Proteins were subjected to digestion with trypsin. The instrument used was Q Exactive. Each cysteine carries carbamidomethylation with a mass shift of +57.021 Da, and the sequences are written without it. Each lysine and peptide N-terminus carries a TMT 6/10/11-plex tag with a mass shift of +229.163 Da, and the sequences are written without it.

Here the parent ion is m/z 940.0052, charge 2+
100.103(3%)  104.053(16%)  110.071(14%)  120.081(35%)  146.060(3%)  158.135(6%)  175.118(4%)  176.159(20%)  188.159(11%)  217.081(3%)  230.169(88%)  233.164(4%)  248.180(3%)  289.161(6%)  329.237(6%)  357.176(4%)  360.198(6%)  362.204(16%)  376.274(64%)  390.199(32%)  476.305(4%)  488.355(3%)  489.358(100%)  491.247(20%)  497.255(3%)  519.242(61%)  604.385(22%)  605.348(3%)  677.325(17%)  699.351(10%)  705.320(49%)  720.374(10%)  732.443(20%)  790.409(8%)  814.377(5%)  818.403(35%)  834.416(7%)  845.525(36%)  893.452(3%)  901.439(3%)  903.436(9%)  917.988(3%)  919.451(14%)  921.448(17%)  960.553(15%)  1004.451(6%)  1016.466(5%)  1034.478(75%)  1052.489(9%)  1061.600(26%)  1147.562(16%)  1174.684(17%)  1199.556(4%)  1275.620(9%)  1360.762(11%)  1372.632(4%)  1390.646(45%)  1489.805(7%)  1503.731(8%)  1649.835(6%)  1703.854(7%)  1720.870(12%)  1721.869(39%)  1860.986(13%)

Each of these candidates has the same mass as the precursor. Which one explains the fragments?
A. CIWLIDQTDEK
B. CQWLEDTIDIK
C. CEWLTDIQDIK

CEWLTDIQDIK, labeled C. The matched b and y ions number 4 for A, 8 for B and 20 for C.

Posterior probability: 99%
Peak identities: 217.081 is int TD; 230.169 is intact tag; 357.176 is int DIQ; 362.204 is a1; 376.274 is y1; 390.199 is b1; 489.358 is y2; 491.247 is a2; 519.242 is b2; 604.385 is y3; 677.325 is a3; 705.320 is b3; 732.443 is y4; 790.409 is a4; 818.403 is b4; 845.525 is y5; 901.439 is b5-H2O; 919.451 is b5; 960.553 is y6; 1016.466 is b6-H2O; 1034.478 is b6; 1061.600 is y7; 1147.562 is b7; 1174.684 is y8; 1275.620 is b8; 1360.762 is y9; 1372.632 is b9-H2O; 1390.646 is b9; 1489.805 is y10; 1503.731 is b10